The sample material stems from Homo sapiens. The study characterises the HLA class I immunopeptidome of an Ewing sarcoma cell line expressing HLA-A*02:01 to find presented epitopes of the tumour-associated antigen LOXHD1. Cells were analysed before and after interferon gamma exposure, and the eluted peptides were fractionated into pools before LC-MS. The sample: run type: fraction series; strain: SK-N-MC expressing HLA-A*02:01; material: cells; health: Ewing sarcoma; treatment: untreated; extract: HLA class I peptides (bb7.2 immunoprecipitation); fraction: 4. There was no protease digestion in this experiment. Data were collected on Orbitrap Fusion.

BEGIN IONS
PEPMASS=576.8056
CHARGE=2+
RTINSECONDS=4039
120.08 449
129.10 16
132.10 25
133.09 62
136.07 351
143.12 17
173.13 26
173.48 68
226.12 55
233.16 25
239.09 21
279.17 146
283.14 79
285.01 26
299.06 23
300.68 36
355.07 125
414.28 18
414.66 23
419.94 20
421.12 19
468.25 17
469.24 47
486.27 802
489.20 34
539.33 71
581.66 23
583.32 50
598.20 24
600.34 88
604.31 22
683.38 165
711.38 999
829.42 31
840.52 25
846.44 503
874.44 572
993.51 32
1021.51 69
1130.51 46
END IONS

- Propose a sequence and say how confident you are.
  RITDPQYFL, 0.99

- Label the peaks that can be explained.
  {"imm F": 120.08, "y1": 132.10, "imm Y": 136.07, "internal PQ": 226.12, "y2": 279.17, "b4-H2O": 468.25, "b4-NH3": 469.24, "b4": 486.27, "b5": 583.32, "a6": 683.38, "b6": 711.38, "a7": 846.44, "b7": 874.44, "a8": 993.51, "b8": 1021.51}